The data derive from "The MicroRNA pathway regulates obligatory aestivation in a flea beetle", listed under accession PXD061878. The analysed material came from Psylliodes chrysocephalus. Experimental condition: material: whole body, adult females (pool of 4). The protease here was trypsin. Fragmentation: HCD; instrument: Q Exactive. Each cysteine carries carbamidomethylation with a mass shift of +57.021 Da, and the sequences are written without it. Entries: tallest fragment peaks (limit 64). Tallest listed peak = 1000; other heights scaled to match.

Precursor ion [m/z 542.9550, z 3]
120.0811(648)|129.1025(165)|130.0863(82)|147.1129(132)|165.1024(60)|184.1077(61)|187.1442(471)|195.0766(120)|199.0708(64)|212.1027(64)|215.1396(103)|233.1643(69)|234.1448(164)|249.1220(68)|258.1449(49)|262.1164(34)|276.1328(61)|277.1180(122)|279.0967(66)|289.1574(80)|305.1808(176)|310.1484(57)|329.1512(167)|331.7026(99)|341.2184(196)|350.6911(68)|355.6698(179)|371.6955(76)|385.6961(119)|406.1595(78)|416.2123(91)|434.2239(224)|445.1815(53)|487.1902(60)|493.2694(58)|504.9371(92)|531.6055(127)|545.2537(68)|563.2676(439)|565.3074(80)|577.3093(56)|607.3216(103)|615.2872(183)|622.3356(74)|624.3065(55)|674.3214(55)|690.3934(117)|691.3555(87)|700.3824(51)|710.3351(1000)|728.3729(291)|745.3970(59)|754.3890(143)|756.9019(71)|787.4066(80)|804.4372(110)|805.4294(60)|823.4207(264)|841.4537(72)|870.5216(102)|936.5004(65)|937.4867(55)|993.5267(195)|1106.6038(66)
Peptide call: NPTAHLGLIFEEASK (prob. 0.99)
PTMs: none
Molecular formula: C73H115N19O23
Monoisotopic mass: 1625.8413 Da
Mass error: +1.1 ppm
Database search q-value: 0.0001
Peak annotations: 120.08 immonium F | 129.10 y1-H2O | 130.09 y1-NH3 | 147.11 y1 | 184.11 a2 | 195.08 b2-NH3 | 212.10 b2 | 234.14 y2 | 249.12 int FE-CO | 277.12 int FE | 305.18 y3 | 310.15 int TAH | 355.67 y6 2+ | 406.16 int FEE | 416.21 y4-H2O | 434.22 y4 | 504.94 y14 3+ | 545.25 y5-H2O | 563.27 y5 | 577.31 int PTAHLG | 622.34 y11 2+ | 674.32 b7-NH3 | 691.36 b7 | 710.34 y6 | 756.90 y14 2+ | 787.41 b8-NH3 | 804.44 b8 | 823.42 y7 | 936.50 y8 | 993.53 y9 | 1106.60 y10